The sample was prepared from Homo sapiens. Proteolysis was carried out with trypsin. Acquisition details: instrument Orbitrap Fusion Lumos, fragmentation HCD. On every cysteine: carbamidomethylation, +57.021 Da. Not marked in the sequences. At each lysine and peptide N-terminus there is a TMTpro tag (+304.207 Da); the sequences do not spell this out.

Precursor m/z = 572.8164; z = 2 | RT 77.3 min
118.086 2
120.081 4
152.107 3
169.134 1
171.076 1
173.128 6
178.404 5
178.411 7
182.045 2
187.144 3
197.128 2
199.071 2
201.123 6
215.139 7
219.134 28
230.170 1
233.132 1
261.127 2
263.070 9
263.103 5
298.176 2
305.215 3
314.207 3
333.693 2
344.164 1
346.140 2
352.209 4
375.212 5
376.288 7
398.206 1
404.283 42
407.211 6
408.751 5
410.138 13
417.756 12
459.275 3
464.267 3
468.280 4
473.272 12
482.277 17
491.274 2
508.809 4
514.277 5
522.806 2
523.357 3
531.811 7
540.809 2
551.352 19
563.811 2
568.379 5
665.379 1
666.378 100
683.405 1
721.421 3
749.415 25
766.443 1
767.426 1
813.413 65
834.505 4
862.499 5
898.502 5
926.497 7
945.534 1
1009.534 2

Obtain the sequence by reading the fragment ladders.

Precursor m/z = 572.8164, charge = 2+, neutral mass = 1143.618 Da.

The b-ion series, read from the N-terminus, with a start of 1.007 (one proton):
b1 404.283: +403.276 = V with the terminal +304.21
b2 551.352: +147.069 = F
b3 666.378: +115.026 = D
b4 813.413: +147.035 = M(+15.99)
b5 926.497: +113.084 = L/I
Going from the last b ion to the whole peptide (MH+ minus water): 200.12 = a gap, perhaps L/I + S, or T + V

So far the sequence reads VFDM[Oxidation]L[200.12], with masses in place of the unread parts. Mass does not tell L from I, so L stands for either.

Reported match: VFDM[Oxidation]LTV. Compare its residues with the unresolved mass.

200.12 = TV (calculated 200.116)
The peptide's calculated mass is 1143.617 Da.

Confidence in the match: very strong
Annotation: b3 666.378; b4 813.413; b1 404.283; y2 219.134; b4-CH4SO 749.415; b2 551.352; int(FDM[Oxidation]) 410.138; int(DM[Oxidation]) 263.070; b5 926.497; int(LT) 215.139; a1 376.288; y2-H2O 201.123; int(FD) 263.103; b5-CH4SO 862.499; a5 898.502; F immonium 120.081; int(LT-CO) 187.144; y3-H2O 314.207; a2 523.357; intact tag 305.215; y1 118.086; int(LT-H2O) 197.128; int(M[Oxidation]L) 261.127; b6-H2O 1009.534; precursor-H2O++ 563.811; int(M[Oxidation]L-CO) 233.132